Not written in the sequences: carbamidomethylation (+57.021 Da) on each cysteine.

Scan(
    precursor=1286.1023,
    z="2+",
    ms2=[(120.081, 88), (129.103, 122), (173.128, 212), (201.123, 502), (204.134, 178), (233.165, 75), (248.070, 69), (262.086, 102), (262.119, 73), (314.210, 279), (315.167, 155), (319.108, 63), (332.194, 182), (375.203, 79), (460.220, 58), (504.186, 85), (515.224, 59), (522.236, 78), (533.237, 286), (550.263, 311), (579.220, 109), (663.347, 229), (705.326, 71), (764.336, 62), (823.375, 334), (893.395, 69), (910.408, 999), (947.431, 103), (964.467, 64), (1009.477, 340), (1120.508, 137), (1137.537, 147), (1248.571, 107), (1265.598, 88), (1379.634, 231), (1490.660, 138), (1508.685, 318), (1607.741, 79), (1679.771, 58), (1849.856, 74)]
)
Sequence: TVLFNM(+15.99)GNAVENQQVSCLW(+31.99)QGK (confidence 90%)
Modified residues: oxidation on M6 and dioxidation on W19
Calculated monoisotopic mass: 2570.1894 Da
Explained intensity: 94%
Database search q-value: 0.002
Neutral mass: 2570.190 Da
Residues the ladder does not order: T1-V2, F4-M6, G7-A9, G21-K22
Peak annotations:
120.081 immonium F
129.103 y1-18
173.128 a2
201.123 b2
204.134 y2
248.070 internal SC
262.086 internal NM(+15.99)
262.119 internal FN
314.210 b3
315.167 y3-17
319.108 internal NM(+15.99)G
332.194 y3
375.203 internal LFN
460.220 internal LW(+31.99)Q
522.236 internal LFNM(+15.99)
533.237 y4-17
550.263 y4
579.220 internal SCLW(+31.99)
663.347 y5
705.326 b6-17
823.375 y6
910.408 y7
947.431 b9-17
964.467 b9
1009.477 y8
1120.508 y9-17
1137.537 y9
1248.571 y10-17
1265.598 y10
1379.634 y11
1490.660 y12-18
1508.685 y12
1607.741 y13
1849.856 y16

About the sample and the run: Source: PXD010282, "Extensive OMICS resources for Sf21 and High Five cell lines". Species in the dataset: Spodoptera frugiperda and Trichoplusia ni. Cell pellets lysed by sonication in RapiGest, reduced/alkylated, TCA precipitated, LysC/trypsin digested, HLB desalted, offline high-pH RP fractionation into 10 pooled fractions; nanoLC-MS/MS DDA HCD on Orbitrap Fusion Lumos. Experimental condition: strain: Sf21; material: cells; extract: tryptic peptides, high pH reversed-phase prefractionated; method: MaxQuant Andromeda peak list, HCD FTMS. Enzyme: trypsin. The peak lists were processed by MaxQuant, which moves fragments of known charge to their 1+ m/z.